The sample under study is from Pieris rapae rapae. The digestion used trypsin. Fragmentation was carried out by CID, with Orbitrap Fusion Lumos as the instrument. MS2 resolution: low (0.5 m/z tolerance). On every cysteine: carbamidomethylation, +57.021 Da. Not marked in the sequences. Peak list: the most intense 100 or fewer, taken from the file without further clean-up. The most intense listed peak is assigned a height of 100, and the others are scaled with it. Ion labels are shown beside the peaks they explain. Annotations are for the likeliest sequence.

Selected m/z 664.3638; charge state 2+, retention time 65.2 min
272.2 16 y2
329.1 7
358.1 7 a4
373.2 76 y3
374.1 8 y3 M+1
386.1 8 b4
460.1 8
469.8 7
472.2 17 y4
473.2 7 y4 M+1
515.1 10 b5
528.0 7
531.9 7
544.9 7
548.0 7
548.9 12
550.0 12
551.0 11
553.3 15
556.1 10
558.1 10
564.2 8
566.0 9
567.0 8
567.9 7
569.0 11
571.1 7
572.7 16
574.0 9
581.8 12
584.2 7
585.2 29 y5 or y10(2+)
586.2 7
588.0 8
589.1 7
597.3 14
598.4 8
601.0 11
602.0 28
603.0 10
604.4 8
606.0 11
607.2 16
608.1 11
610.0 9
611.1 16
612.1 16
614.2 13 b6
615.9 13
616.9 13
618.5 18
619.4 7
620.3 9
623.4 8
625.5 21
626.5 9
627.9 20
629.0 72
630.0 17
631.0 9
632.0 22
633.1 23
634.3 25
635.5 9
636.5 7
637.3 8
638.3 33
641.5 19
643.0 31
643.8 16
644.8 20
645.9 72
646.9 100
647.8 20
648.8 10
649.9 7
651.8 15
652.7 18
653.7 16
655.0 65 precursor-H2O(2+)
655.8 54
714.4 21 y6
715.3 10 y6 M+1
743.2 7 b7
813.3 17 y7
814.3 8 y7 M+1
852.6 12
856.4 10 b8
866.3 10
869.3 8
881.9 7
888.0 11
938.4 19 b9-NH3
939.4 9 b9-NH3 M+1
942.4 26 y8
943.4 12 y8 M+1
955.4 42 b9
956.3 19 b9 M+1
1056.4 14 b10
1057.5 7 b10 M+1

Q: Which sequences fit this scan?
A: TGNIEVELVTPR [0.99]

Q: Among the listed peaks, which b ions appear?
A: b4, b5, b6, b7, b8, b9 and b10.

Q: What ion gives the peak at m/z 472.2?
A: The identity of the m/z 472.2 peak is y4: the last 4 residues (VTPR), charge 1+.